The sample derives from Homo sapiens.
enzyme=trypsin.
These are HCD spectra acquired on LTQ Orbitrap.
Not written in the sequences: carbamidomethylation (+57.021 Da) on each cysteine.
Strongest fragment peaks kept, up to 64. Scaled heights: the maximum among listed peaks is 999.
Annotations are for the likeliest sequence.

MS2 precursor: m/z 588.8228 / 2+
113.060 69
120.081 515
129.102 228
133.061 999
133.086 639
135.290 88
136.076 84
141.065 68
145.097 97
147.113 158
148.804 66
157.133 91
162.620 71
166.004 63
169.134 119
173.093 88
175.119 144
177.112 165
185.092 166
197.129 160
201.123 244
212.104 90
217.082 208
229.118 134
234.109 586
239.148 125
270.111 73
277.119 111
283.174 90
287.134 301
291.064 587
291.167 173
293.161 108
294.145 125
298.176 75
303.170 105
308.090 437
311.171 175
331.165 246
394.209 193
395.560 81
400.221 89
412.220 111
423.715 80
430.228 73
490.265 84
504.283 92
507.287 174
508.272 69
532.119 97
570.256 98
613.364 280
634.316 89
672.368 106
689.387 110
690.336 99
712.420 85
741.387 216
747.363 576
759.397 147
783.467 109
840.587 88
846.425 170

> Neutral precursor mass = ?
It is 1175.631 Da, since (m/z − 1.00728) × 2 gives that value.

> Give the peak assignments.
mz,ion
133.061,y1
234.109,y2
212.104,b2
311.171,b3
412.220,b4
672.368,b6
759.397,b7
217.082,y2-NH3
287.134,y3-H2O
400.221,y4-H2O
634.316,y6-H2O
293.161,b3-H2O
294.145,b3-NH3
394.209,b4-H2O
507.287,b5-H2O
508.272,b5-NH3
741.387,b7-H2O
283.174,a3
298.176,int PVT
120.081,immonium F

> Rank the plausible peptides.
NPVTIFSLATN (0.99)

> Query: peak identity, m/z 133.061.
It is y1 at m/z 133.061: the last residue (N), charge 1+.

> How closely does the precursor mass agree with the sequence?
Since the calculated m/z is 588.8166, the error works out to +10.5 ppm.

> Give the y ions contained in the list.
y1 and y2.